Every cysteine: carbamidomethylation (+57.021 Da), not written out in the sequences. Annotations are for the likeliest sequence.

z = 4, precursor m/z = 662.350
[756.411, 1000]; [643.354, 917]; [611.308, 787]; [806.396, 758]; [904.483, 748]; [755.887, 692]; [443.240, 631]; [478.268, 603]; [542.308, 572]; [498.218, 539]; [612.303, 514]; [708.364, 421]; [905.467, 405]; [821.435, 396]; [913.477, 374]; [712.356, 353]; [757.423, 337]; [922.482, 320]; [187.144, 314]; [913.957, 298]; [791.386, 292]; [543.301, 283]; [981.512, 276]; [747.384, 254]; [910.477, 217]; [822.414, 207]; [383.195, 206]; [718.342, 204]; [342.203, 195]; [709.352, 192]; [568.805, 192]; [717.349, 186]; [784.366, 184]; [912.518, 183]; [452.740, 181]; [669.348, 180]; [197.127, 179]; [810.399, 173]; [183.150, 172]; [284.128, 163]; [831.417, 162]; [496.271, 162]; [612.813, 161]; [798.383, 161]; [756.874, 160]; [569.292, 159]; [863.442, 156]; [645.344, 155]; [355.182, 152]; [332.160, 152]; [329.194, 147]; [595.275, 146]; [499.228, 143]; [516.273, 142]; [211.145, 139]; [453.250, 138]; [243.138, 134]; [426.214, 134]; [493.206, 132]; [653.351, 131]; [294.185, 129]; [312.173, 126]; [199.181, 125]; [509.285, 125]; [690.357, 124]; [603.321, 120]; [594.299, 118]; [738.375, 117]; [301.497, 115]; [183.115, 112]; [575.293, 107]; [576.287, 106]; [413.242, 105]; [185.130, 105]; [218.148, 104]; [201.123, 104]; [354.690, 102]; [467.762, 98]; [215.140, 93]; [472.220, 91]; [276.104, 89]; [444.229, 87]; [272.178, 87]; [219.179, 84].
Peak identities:
* 329.19 = y3 +GPR
* 443.24 = y4 +N
* 542.31 = y5 +V
* 643.35 = y6 +T
* 912.52 = y9 +GVL
* 612.30 = y12²⁺ +SSD[Cation:Na]
* 712.36 = y14²⁺ +SL
* 755.89 = y15²⁺ +S
* 806.40 = y16²⁺ +T
* 913.48 = y18²⁺ +TI
* 211.15 = b2 +IP
* 496.27 = b5 +ADV
* 611.31 = b6 +D
* 708.36 = b7 +P
* 821.44 = b8 +L
* 922.48 = b9 +T
* 426.21 = y4-NH3
* 516.27 = y10-H2O²⁺
* 478.27 = b5-H2O
* 690.36 = b7-H2O
* 904.48 = b9-H2O
* 183.15 = a2
* 187.14 = int LT-CO
* 197.13 = int LT-H2O
* 201.12 = int SL
* 215.14 = int LT
* 383.20 = int PADV
* 498.22 = int PADVD
* 595.28 = int PADVDP
Interpretation: IPADVDPLTITSSLSSDGVLTVNGPR, carrying a sodium ion in place of a proton (+21.982 Da) at an undetermined site
Assignment confidence: 90%
Runners-up: none close
Source protein: Alpha-crystallin B chain (CRYAB, P02511) | Protein positions: 124-149 | Taxon: Homo sapiens

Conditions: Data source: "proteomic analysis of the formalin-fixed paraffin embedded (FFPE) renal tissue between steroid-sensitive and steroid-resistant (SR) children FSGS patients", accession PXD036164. The sample was prepared from Homo sapiens. Sample conditions: material: kidney biopsy, formalin-fixed paraffin-embedded; clinical group: focal segmental glomerulosclerosis (children). Enzyme used for proteolysis: trypsin. Instrument: Q Exactive HF (fragmentation by HCD).